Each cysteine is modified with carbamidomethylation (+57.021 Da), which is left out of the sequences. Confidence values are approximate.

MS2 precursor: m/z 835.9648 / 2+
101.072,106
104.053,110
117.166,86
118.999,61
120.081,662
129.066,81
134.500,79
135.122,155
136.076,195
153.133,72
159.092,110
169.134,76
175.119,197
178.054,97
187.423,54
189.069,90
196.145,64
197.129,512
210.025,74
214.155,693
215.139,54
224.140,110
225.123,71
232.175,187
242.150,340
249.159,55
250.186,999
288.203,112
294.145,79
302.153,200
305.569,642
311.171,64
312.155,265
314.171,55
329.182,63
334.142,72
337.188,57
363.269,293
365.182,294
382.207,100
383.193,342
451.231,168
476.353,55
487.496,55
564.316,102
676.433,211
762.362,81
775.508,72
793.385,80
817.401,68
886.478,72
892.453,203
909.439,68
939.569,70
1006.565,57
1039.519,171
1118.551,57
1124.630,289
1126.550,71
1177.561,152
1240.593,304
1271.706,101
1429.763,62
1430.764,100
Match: QLSAFGEYVAEILPK[Label:13C(6)]
How sure: 0.90
PTMs: a heavy SILAC label on K15; Calculated mass: 1669.9023 Da; Mass error: +7.7 ppm; Share of listed intensity explained: 55%; Cleavages seen: 10 of 14; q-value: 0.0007; From protein: NADH dehydrogenase [ubiquinone] iron-sulfur protein 3, mitochondrial (Ndufs3, Q9DCT2)
Peak assignments: 101.072: a_1, 120.081: Imm-F, 135.122: y_1-H2O, 136.076: Imm-Y, 153.133: y_1, 214.155: a_2, 224.140: b_2-H2O, 225.123: b_2-NH3, 232.175: y_2-H2O, 242.150: b_2, 250.186: y_2, 311.171: b_3-H2O, 312.155: b_3-NH3, 314.171: AEI internal, 329.182: b_3, 334.142: FGE internal, 363.269: y_3, 382.207: b_4-H2O, 383.193: b_4-NH3, 476.353: y_4, 676.433: y_6, 775.508: y_7, 1124.630: y_10, 1177.561: b_11-H2O, 1271.706: y_11, 1429.763: y_13, 1430.764: y_13 M+1

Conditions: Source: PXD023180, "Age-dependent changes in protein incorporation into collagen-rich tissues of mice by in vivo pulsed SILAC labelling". In terms of species, the sample is from Mus musculus. Sample details: treatment: pulsed SILAC heavy lysine diet. Proteins were digested with trypsin. Fragmentation mode: HCD.